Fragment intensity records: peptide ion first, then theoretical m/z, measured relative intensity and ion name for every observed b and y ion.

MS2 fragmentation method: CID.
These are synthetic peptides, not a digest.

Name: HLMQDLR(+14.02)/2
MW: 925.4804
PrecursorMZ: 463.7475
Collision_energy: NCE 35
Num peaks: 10
189.135 2 y1
251.150 26 b2
302.219 100 y2
382.191 2 b3
417.246 3 y3
545.304 5 y4
625.276 86 b5
676.345 41 y5
738.360 1 b6
789.429 10 y6

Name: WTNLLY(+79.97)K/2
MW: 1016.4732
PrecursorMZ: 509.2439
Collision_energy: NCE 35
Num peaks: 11
147.113 1 y1
288.134 25 b2
390.142 39 y2
402.177 8 b3
503.227 38 y3
515.261 2 b4
616.311 21 y4
628.345 5 b5
730.354 100 y5
831.401 22 y6
871.375 5 b6

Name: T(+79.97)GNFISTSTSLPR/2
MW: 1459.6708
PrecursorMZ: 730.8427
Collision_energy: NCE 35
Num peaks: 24
239.043 2 b2
272.172 44 y2
353.086 12 b3
381.211 1 y7²⁺
385.256 15 y3
472.288 27 y4
500.154 19 b4
554.803 2 y10²⁺
573.336 20 y5
611.825 1 y11²⁺
613.238 54 b5
640.336 5 y12²⁺
660.367 19 y6
700.270 17 b6
761.415 16 y7
801.318 7 b7
848.447 100 y8
888.350 3 b8
961.531 28 y9
989.398 2 b9
1076.430 3 b10
1108.600 16 y10
1189.514 12 b11
1286.566 1 b12

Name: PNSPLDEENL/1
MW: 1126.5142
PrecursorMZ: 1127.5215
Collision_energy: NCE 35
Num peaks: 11
396.188 3 b4
509.272 16 b5
619.257 5 y5
624.299 59 b6
732.341 3 y6
753.341 16 b7
829.394 100 y7
882.384 41 b8
916.426 46 y8
996.427 48 b9
1030.469 4 y9

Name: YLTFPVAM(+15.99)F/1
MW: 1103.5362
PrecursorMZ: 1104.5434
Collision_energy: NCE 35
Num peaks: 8
384.159 5 y3
580.280 100 y5
622.324 1 b5
721.392 6 b6
727.348 26 y6
792.429 11 b7
828.396 9 y7
939.464 17 b8

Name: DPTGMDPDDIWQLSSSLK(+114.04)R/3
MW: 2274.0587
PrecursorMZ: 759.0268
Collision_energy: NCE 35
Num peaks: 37
213.087 1 b2
265.674 1 y3²⁺
314.135 15 b3
352.706 11 y5²⁺
371.156 12 b4
396.222 4 y6²⁺
417.257 19 y2
452.764 34 y7²⁺
502.197 23 b5
516.793 7 y8²⁺
530.341 22 y3
609.833 17 y9²⁺
617.224 59 b6
666.375 21 y10²⁺
704.405 56 y5
714.276 29 b7
723.889 15 y11²⁺
781.402 6 y12²⁺
791.437 100 y6
829.303 5 b8
829.928 95 y13²⁺
887.442 95 y14²⁺
904.521 52 y7
944.330 18 b9
952.962 26 y15²⁺
981.473 47 y16²⁺
1031.997 29 y17²⁺
1032.580 55 y8
1050.981 10 b18²⁺
1057.414 66 b10
1080.523 6 y18²⁺
1218.659 7 y9
1243.494 14 b11
1331.743 2 y10
1371.552 11 b12
1446.770 1 y11
1484.636 2 b13

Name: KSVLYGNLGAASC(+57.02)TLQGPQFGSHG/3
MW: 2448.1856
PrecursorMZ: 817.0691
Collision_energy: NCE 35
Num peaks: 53
296.179 2 b5²⁺
300.130 1 y3
357.152 8 y4
365.169 2 y7²⁺
393.680 2 y8²⁺
428.287 4 b4
457.709 3 y9²⁺
502.282 3 b10²⁺
504.220 9 y5
514.251 4 y10²⁺
537.801 3 b11²⁺
564.775 1 y11²⁺
581.317 6 b12²⁺
591.350 7 b5
632.279 2 y6
644.791 3 y12²⁺
648.372 4 b6
661.332 3 b13²⁺
688.307 8 y13²⁺
711.856 8 b14²⁺
723.825 23 y14²⁺
729.331 38 y7
759.344 21 y15²⁺
762.414 6 b7
768.398 23 b15²⁺
786.353 100 y8
787.854 32 y16²⁺
832.427 25 b16²⁺
844.396 2 y17²⁺
860.938 28 b17²⁺
875.499 4 b8
901.418 2 y18²⁺
914.411 20 y9
929.929 3 y19²⁺
932.520 2 b9
973.494 13 b19²⁺
1003.557 6 b10
1011.460 2 y20²⁺
1027.496 8 y10
1047.028 14 b20²⁺
1068.002 2 y21²⁺
1074.594 9 b11
1075.539 6 b21²⁺
1117.537 1 y22²⁺
1119.055 2 b22²⁺
1128.543 7 y11
1161.053 2 y23²⁺
1161.626 5 b12
1288.574 2 y12
1321.657 3 b13
1375.606 2 y13
1422.705 2 b14
1535.789 2 b15

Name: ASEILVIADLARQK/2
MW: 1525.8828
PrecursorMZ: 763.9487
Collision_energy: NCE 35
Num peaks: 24
288.119 6 b3
401.203 17 b4
457.775 2 y8²⁺
502.310 16 y4
507.309 5 y9²⁺
514.287 22 b5
563.851 15 y10²⁺
613.356 37 b6
615.394 100 y5
620.393 15 y11²⁺
626.867 2 b12²⁺
684.914 15 y12²⁺
690.896 4 b13²⁺
726.440 21 b7
728.430 23 y13²⁺
730.421 46 y6
797.477 11 b8
801.458 74 y7
912.504 15 b9
914.542 100 y8
1013.610 64 y9
1025.588 3 b10
1126.694 29 y10
1239.778 10 y11

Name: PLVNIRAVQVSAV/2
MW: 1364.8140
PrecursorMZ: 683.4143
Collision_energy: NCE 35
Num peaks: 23
211.144 5 b2
276.155 6 y3
310.213 6 b3
375.224 8 y4
424.255 5 b4
432.277 3 b8²⁺
496.306 77 b9²⁺
503.282 20 y5
537.340 14 b5
545.840 100 b10²⁺
589.356 80 b11²⁺
602.351 12 y6
624.875 57 b12²⁺
693.441 9 b6
764.478 9 b7
829.489 14 y8
863.546 57 b8
942.573 5 y9
991.605 42 b9
1056.616 14 y10
1090.673 43 b10
1155.684 11 y11
1177.705 6 b11

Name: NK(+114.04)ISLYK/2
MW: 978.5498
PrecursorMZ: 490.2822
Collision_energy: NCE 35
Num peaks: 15
147.113 5 y1
310.176 14 y2
312.192 5 y5²⁺
335.698 1 b5²⁺
357.188 65 b2
417.229 2 b6²⁺
423.260 10 y3
433.261 61 y6²⁺
470.272 24 b3
510.292 47 y4
557.304 11 b4
623.376 100 y5
670.388 5 b5
833.452 13 b6
865.514 3 y6

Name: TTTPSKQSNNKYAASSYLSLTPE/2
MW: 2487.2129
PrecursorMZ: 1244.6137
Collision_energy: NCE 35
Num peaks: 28
744.389 2 b7
831.421 2 b8
909.456 1 y8
915.437 2 b17²⁺
936.952 1 y17²⁺
945.464 4 b9
971.979 18 b18²⁺
996.488 1 y9
1001.000 2 y18²⁺
1015.495 6 b19²⁺
1059.506 5 b10
1072.037 27 b20²⁺
1093.042 19 y20²⁺
1122.561 100 b21²⁺
1143.566 8 y21²⁺
1171.087 2 b22²⁺
1187.601 10 b11
1301.626 2 y12
1350.665 5 b12
1421.702 7 b13
1429.721 2 y13
1492.739 9 b14
1543.764 2 y14
1579.771 4 b15
1666.803 2 b16
1744.839 2 y16
1829.866 2 b17
1942.950 4 b18

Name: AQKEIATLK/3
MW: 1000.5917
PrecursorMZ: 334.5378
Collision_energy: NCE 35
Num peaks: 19
130.602 2 y2²⁺
147.113 12 y1
181.126 2 y3²⁺
200.103 20 b2
216.644 10 y4²⁺
229.124 5 b4²⁺
260.197 8 y2
273.186 8 y5²⁺
285.666 15 b5²⁺
321.184 22 b6²⁺
361.245 45 y3
371.708 100 b7²⁺
401.755 58 y7²⁺
428.250 25 b8²⁺
432.282 50 y4
457.241 30 b4
465.785 27 y8²⁺
545.366 2 y5
570.325 8 b5